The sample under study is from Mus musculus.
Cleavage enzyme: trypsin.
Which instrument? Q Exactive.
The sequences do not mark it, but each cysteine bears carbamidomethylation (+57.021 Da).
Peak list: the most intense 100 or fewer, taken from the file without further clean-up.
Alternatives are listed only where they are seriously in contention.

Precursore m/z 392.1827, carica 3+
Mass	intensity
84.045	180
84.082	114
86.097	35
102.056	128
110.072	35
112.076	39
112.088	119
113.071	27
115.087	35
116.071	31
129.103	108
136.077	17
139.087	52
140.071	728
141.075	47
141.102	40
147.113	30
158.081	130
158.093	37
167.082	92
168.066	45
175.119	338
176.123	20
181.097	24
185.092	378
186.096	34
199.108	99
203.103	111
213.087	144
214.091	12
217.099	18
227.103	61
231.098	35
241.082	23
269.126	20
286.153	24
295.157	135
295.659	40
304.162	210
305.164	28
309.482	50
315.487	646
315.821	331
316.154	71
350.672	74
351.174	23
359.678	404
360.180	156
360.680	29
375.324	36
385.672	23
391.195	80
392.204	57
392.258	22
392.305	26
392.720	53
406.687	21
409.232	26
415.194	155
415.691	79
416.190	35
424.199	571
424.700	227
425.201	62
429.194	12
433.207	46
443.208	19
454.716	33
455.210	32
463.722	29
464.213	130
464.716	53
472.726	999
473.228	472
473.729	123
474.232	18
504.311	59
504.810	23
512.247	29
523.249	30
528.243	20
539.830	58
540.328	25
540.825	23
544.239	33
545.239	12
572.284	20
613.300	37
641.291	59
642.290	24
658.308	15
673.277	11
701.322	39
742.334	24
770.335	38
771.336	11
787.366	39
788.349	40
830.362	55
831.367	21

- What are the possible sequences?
  ETPEEREER
Confidence: 0.99

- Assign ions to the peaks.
  immonium E-H2O: 84.045
a1+: 102.056
immonium R-NH3: 112.088
y1-NH3+: 158.093
y1+: 175.119
y1+ 13C: 176.123
internal TP-H2O: 181.097
internal TP: 199.108
a2+: 203.103
b2-H2O+: 213.087
b2-H2O+ 13C: 214.091
internal PE: 227.103
b2+: 231.098
y2-H2O+: 286.153
y4++: 295.157
y4++ 13C: 295.659
y2+: 304.162
y2+ 13C: 305.164
y7+++: 315.487
y7+++ 13C: 315.821
y7+++ 13C2: 316.154
y5-H2O++: 350.672
y5-H2O++ 13C: 351.174
y5++: 359.678
y5++ 13C: 360.180
y5++ 13C2: 360.680
y3-H2O+: 415.194
y6++: 424.199
y6++ 13C: 424.700
y6++ 13C2: 425.201
y3+: 433.207
y7-H2O++: 463.722
y7-NH3++: 464.213
y7-NH3++ 13C: 464.716
y7++: 472.726
y7++ 13C: 473.228
y7++ 13C2: 473.729
y7++ 13C3: 474.232
internal PEER: 512.247
y8++: 523.249
internal EERE: 544.239
internal EERE 13C: 545.239
y4-NH3+: 572.284
internal PEERE: 641.291
internal PEERE 13C: 642.290
y5-NH3+: 701.322
b6+: 742.334
internal PEEREE: 770.335
internal PEEREE 13C: 771.336
y6-NH3+: 830.362
y6-NH3+ 13C: 831.367